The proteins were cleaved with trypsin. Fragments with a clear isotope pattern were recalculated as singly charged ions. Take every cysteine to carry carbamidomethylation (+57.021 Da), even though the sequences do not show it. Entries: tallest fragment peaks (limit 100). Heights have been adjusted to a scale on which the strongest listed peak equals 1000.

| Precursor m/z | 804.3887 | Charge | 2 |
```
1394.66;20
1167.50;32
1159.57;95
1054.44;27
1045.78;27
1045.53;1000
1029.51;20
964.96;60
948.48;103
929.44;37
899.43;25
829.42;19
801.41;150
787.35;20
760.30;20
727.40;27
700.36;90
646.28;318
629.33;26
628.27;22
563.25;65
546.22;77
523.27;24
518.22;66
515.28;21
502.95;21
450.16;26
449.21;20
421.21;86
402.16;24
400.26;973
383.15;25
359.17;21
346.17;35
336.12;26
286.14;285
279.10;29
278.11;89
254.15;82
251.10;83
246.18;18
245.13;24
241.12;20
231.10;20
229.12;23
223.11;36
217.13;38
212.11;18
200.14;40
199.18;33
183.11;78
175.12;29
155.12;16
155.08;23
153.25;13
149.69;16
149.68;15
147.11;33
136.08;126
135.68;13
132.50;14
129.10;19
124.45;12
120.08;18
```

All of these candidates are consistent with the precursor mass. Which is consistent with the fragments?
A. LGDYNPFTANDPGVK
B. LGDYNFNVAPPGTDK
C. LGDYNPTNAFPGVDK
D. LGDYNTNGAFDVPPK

A, which is LGDYNPFTANDPGVK.

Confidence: confident
Assigned peaks:
imm(F) 120.08
y1-H2O 129.10
imm(Y) 136.08
y1 147.11
PG internal 155.08
NP internal 212.11
PF-CO internal 217.13
PF internal 245.13
y2 246.18
DY-CO internal 251.10
PGV internal 254.15
YN internal 278.11
DY internal 279.10
b3 286.14
GDY internal 336.12
PFT internal 346.17
NPF internal 359.17
y4 400.26
TAND internal 402.16
a4 421.21
b4 449.21
GDYN internal 450.16
y5 515.28
y10++ 523.27
b5-NH3 546.22
b5 563.25
y6 629.33
PFTAND internal 646.28
y7 700.36
y8 801.41
y9 948.48
y10 1045.53
y11 1159.57